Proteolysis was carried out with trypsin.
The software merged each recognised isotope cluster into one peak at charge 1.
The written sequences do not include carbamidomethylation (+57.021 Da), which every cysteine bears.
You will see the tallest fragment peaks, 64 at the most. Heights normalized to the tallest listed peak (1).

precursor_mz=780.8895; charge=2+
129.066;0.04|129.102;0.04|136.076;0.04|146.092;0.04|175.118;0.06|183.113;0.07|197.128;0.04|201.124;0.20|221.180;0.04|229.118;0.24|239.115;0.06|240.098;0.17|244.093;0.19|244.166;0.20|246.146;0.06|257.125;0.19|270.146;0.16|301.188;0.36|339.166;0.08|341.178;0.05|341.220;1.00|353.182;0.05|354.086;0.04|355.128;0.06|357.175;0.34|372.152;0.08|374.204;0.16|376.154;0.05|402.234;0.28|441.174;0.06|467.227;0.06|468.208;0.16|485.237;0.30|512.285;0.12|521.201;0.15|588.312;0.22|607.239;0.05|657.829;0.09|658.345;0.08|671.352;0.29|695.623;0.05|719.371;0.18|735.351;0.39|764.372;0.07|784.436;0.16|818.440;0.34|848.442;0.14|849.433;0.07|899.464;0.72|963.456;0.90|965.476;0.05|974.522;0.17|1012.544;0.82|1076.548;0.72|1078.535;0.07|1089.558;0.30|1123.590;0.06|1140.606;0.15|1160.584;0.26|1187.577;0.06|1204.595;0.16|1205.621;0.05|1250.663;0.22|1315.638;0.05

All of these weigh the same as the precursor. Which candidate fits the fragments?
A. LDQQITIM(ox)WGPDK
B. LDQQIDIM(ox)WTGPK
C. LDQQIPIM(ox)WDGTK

B: LDQQIDIM(ox)WTGPK. Count the b and y ions that match: 6 for A, 12 for B and 6 for C.

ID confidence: 99%
Peak identities: 963.456 -> y8; 1012.544 -> y9-CH4SO; 899.464 -> y8-CH4SO; 1076.548 -> y9; 735.351 -> y6; 301.188 -> y3; 357.175 -> b3; 485.237 -> b4; 671.352 -> y6-CH4SO; 402.234 -> y4; 229.118 -> b2; 588.312 -> y5; 201.124 -> a2; 244.166 -> y2; 244.093 -> DQ internal; 257.125 -> QQ internal; 1204.595 -> y10; 468.208 -> b4-NH3; 784.436 -> y7-CH4SO; 1140.606 -> y10-CH4SO; 848.442 -> y7; 657.829 -> y11-H2O^2+; 339.166 -> b3-H2O; 372.152 -> DQQ internal; 467.227 -> b4-H2O; 1187.577 -> y10-NH3; 1315.638 -> y11-NH3; 376.154 -> DIM(ox) internal; 129.102 -> y1-H2O